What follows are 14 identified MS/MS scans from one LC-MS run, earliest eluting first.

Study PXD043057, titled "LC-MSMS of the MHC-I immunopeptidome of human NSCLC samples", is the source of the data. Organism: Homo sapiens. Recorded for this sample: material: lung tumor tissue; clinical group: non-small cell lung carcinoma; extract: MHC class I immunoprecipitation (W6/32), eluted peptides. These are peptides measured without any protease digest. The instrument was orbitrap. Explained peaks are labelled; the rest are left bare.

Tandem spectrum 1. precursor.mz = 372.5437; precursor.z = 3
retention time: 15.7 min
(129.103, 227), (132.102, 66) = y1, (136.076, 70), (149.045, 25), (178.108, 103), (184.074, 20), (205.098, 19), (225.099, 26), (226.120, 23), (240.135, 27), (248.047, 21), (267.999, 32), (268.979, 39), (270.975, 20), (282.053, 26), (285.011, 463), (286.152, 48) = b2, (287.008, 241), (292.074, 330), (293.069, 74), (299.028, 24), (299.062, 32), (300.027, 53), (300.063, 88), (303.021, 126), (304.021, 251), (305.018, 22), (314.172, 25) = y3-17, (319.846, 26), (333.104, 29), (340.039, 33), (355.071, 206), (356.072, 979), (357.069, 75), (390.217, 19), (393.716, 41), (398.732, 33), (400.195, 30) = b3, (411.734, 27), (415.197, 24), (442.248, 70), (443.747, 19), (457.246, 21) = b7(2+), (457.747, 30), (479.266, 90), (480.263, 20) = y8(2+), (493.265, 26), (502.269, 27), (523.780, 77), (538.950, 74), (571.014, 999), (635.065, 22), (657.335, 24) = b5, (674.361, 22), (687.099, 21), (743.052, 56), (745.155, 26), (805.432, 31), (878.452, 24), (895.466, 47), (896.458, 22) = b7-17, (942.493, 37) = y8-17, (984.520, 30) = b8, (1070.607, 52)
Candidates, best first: {"RENKEKQAL": "90%"}

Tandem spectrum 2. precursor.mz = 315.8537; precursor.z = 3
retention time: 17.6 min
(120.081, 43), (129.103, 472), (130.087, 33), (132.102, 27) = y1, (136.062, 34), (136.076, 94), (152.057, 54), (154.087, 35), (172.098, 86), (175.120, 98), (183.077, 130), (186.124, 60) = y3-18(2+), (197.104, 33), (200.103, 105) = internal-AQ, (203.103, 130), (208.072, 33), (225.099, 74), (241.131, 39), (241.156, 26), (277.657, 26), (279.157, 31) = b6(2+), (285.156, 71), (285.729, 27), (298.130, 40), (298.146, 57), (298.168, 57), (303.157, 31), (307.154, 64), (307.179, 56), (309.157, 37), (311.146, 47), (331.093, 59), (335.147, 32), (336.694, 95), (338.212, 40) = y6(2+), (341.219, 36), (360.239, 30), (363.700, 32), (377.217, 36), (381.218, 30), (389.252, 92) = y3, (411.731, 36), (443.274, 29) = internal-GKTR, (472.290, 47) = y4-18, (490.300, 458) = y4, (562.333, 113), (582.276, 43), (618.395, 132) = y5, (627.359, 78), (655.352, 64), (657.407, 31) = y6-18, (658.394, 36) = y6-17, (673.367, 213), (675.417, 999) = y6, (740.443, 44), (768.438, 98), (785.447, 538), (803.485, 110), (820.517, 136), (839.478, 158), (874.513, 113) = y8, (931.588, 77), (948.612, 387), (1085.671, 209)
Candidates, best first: {"AAQGKTRTL": "99%"}

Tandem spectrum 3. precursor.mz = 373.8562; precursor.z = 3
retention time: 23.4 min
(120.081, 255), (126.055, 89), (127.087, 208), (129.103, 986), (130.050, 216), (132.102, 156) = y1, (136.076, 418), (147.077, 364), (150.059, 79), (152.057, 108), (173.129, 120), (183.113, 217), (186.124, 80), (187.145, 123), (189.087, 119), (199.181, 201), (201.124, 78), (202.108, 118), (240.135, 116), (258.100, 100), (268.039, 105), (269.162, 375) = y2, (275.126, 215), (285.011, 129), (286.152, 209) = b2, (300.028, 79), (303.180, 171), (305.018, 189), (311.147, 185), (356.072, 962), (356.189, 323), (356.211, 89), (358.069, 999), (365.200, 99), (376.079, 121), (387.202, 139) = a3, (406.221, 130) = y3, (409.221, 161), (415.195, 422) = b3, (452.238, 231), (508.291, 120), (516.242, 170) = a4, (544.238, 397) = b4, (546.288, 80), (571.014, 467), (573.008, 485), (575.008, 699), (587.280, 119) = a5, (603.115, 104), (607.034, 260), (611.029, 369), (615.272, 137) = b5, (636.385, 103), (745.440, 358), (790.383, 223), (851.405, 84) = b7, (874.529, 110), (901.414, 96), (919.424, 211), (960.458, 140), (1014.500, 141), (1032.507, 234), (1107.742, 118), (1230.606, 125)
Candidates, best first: {"REEEAVHHL": "90%"}

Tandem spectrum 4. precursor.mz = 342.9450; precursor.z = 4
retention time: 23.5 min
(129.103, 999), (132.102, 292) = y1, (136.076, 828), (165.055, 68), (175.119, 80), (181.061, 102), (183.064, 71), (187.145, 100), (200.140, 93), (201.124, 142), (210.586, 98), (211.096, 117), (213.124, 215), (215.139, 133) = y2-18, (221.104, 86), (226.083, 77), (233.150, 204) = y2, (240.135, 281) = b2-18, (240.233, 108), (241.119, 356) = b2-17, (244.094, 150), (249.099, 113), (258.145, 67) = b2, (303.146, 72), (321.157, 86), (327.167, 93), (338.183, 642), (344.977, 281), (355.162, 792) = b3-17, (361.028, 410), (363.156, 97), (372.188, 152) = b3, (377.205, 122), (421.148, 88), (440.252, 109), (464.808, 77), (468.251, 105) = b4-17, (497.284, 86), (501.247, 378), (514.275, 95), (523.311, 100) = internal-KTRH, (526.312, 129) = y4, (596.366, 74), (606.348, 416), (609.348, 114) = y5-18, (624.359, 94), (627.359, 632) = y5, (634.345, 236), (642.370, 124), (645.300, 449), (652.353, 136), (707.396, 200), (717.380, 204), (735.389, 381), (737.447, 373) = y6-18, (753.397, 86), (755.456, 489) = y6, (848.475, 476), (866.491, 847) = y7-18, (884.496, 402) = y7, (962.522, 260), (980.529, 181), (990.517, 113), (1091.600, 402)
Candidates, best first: {"KENLEKTRHTL": "99%"}

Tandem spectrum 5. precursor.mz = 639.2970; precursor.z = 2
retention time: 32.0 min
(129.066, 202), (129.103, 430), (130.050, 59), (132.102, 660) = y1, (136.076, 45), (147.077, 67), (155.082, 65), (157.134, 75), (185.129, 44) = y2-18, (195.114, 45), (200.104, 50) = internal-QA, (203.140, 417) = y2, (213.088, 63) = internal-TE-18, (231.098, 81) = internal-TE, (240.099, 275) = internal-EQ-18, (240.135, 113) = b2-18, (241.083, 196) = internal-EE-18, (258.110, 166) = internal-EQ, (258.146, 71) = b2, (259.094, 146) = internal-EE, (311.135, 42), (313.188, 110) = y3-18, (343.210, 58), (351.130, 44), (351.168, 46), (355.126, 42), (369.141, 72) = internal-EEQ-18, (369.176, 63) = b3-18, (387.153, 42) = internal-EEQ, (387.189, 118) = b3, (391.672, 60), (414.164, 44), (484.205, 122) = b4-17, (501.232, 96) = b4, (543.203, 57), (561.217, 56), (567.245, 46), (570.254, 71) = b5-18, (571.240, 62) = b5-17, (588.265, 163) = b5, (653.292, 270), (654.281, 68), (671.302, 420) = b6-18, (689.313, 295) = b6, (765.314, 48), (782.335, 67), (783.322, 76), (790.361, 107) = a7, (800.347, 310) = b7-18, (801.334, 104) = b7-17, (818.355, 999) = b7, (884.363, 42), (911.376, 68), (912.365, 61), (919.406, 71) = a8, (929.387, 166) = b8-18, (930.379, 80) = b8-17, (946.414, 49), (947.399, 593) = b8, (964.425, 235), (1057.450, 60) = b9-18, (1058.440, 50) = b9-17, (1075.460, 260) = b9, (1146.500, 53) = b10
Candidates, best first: {"KEENSTEEQAL": "99%"}

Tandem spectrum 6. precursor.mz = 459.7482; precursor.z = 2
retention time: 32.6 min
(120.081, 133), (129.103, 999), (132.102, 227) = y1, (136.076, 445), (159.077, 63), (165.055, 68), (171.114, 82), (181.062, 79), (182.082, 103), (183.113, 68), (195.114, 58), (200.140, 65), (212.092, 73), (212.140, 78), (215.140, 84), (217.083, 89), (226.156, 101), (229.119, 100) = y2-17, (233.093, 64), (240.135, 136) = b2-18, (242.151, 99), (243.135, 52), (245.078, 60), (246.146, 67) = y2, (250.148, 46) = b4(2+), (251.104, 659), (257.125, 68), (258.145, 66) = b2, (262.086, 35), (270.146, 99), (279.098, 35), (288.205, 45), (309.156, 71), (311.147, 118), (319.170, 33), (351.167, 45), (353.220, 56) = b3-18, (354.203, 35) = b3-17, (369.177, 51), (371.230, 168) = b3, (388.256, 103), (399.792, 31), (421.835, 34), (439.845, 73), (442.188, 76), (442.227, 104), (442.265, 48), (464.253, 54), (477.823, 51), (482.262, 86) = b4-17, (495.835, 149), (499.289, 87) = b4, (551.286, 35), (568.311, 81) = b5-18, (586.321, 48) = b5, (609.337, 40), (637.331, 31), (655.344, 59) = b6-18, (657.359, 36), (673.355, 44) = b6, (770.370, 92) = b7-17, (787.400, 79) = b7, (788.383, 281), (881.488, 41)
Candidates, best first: {"KEIQSSNL": "99%"}

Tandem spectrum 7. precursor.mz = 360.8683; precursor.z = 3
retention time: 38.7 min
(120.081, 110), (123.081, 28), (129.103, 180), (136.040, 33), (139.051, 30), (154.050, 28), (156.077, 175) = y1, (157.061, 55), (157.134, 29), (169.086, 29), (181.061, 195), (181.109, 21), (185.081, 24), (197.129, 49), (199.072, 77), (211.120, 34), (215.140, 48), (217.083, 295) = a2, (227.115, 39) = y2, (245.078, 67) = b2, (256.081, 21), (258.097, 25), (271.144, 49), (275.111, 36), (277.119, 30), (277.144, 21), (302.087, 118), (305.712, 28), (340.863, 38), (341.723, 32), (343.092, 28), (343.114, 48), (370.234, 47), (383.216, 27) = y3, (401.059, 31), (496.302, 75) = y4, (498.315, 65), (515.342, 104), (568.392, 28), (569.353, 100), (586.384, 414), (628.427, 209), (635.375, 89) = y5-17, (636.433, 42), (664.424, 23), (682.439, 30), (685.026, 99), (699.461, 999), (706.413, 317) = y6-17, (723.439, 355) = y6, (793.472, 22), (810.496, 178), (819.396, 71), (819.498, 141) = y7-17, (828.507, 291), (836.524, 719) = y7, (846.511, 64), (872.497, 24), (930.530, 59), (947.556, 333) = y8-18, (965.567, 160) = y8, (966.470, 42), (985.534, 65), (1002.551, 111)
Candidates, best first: {"DELARIRAH": "99%"}

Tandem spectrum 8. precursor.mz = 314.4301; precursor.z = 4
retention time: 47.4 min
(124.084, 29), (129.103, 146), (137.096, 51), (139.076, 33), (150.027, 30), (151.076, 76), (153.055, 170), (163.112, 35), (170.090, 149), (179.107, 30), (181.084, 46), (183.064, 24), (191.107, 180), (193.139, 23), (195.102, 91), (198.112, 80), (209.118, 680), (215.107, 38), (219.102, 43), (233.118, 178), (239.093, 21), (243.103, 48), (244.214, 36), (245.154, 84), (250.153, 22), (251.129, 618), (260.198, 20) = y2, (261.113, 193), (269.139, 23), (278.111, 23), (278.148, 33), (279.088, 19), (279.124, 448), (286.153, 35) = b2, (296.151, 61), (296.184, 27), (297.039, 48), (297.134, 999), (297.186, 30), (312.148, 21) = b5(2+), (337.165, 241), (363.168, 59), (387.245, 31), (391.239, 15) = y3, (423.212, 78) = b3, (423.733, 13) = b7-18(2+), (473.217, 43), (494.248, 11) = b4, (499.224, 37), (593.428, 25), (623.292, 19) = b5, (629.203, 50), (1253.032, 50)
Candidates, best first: {"REHAEKLMKL": "90%"}

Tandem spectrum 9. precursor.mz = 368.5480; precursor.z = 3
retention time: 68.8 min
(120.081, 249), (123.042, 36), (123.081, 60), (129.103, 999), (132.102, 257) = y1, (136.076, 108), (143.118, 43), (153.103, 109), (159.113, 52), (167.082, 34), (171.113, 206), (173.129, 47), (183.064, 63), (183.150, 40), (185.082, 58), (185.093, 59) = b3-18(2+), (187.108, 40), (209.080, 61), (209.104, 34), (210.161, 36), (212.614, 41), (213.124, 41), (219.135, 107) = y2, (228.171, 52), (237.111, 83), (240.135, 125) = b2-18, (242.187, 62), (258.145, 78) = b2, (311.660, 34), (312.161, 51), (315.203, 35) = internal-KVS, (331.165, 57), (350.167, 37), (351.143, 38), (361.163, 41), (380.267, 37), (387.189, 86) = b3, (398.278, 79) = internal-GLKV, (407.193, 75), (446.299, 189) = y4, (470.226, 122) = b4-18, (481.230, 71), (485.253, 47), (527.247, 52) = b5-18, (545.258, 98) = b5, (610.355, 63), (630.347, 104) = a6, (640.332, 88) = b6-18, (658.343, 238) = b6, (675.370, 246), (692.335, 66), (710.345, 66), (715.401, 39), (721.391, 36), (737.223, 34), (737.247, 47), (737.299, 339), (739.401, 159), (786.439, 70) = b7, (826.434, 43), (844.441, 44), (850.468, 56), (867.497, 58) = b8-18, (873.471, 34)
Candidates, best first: {"KEETGLKVSL": "99%"}

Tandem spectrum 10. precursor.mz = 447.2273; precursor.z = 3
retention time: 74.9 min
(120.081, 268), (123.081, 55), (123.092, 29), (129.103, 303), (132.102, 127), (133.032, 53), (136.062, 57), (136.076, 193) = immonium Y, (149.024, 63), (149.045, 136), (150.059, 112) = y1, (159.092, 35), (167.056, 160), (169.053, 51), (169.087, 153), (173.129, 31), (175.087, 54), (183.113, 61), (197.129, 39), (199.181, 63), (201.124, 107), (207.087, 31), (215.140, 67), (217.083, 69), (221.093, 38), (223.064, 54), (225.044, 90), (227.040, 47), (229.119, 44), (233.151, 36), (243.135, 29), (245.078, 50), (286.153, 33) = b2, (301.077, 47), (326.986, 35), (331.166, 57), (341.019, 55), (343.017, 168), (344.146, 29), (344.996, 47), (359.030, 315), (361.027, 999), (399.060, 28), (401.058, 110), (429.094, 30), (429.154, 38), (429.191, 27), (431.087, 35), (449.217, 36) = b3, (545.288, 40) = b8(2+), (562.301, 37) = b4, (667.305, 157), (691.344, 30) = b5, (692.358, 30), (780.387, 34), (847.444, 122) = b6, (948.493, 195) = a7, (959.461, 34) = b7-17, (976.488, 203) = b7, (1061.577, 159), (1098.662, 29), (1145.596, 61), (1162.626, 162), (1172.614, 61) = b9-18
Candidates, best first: {"REYLERELTM": "90%"}

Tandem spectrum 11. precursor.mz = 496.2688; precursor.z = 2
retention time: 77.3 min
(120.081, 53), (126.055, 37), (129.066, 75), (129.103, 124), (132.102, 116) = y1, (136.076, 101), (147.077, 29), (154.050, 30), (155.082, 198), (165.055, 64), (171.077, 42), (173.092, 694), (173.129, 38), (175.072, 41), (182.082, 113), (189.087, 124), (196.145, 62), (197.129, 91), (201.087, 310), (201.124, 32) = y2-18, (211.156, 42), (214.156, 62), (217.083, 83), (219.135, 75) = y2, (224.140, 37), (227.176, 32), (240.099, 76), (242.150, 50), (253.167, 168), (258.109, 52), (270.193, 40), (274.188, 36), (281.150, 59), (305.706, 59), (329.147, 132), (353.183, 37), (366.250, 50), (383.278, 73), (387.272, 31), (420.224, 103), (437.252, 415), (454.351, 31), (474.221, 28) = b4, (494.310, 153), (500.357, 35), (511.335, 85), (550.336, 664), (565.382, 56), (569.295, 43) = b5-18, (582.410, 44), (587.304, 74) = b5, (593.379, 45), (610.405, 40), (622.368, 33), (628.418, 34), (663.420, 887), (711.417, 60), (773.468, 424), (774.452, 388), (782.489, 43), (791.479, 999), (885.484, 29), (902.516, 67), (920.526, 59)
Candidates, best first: {"KEESIVSSL": "90%"}
Likely interfering peptide: AEQLIRVY [z=2] - y1 182.08, b2 201.09, y2 281.15, b3 329.15, y3 437.25, y4 550.34, y5 663.42, b6 711.42, y6 791.48, y7 920.53

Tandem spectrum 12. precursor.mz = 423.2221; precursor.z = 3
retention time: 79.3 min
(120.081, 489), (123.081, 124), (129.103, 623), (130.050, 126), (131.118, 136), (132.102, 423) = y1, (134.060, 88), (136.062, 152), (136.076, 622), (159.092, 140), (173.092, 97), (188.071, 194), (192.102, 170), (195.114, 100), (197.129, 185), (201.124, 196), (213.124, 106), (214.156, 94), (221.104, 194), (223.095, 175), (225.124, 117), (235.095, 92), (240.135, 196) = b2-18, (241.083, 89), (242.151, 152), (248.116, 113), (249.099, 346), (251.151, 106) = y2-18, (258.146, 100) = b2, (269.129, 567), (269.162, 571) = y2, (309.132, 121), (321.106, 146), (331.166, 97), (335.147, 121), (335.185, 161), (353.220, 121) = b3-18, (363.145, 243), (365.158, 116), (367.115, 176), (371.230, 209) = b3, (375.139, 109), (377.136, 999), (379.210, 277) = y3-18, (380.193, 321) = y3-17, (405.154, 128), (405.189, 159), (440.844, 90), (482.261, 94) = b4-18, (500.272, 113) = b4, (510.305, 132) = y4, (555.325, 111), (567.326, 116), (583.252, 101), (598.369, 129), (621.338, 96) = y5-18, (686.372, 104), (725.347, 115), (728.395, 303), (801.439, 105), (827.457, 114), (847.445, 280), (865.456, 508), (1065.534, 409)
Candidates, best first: {"KELEEELQHL": "99%"}

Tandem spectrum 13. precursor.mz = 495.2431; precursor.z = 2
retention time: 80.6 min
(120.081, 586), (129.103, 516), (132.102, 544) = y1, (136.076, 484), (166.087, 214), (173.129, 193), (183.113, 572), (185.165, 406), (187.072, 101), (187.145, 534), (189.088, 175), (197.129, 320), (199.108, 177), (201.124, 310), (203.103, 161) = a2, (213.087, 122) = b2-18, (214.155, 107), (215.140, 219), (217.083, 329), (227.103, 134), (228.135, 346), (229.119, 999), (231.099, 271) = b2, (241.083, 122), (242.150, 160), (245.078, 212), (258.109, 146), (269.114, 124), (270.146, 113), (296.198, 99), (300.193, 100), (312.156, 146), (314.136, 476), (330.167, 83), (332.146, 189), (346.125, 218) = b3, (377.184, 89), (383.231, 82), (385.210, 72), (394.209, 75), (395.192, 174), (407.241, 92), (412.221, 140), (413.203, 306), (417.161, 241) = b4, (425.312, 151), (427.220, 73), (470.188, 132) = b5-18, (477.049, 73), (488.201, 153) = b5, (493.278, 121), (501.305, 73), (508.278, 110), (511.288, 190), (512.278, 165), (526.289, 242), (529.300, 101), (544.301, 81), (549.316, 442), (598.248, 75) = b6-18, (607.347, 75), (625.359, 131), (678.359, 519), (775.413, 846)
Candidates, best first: {"TEDAAQELL": "90%"}

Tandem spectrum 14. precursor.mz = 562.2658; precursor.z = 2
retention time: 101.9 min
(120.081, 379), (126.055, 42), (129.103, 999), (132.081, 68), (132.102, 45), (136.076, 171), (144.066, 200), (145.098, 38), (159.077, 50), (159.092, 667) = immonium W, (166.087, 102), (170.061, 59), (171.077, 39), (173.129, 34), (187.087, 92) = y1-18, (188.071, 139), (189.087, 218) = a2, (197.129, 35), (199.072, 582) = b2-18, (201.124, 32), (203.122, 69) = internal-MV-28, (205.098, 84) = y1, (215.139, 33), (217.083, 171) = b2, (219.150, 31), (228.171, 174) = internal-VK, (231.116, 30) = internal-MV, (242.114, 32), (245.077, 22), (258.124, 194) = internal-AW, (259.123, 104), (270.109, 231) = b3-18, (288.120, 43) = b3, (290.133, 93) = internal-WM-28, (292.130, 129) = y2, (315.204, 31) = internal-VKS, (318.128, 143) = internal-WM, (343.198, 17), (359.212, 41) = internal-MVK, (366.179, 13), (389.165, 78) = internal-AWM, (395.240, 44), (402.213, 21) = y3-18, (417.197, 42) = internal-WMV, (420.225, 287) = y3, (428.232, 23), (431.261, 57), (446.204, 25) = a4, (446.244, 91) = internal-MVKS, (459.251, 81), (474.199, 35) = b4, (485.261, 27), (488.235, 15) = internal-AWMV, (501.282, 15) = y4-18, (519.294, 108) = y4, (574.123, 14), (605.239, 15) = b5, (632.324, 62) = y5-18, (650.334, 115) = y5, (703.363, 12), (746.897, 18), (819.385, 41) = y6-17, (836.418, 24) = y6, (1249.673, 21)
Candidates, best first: {"DTAWMVKSW": "99%"}